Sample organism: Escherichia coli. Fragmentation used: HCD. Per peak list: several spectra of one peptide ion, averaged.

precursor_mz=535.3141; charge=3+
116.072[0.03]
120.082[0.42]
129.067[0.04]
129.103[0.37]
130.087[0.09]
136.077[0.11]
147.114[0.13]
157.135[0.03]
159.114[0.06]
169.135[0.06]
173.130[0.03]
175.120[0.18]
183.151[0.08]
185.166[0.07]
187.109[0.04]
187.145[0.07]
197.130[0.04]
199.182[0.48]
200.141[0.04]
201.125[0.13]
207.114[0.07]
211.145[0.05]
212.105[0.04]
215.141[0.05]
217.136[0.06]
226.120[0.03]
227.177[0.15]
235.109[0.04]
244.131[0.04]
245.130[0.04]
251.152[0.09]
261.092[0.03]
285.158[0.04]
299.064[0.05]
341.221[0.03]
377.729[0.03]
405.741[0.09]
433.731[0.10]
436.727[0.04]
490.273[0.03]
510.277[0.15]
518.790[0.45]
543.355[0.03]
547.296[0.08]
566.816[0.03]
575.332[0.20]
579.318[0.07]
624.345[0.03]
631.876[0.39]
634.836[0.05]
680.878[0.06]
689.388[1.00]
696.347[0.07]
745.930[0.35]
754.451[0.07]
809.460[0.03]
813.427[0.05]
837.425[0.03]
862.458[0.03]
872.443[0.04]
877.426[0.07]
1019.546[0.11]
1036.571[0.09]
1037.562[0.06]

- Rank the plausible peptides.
  ILDIIPETLHQRR
Reliability: confident
Competing matches: n/a

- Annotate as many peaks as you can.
  175.12  y1
405.74  y6++
1036.57  y8
518.79  y8++
575.33  y9++
631.88  y10++
689.39  y11++
745.93  y12++
227.18  b2
579.32  y4-NH3
1019.55  y8-NH3
510.28  y8-NH3++
566.82  y9-NH3++
680.88  y11-NH3++
199.18  a2
183.15  internal IP-CO
187.15  internal TL-CO
197.13  internal TL-H2O
211.15  internal IP
215.14  internal TL
251.15  internal LH
1037.56  y8 13C

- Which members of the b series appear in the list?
  b2.

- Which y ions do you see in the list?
  y1, y6, y8, y9, y10, y11 and y12.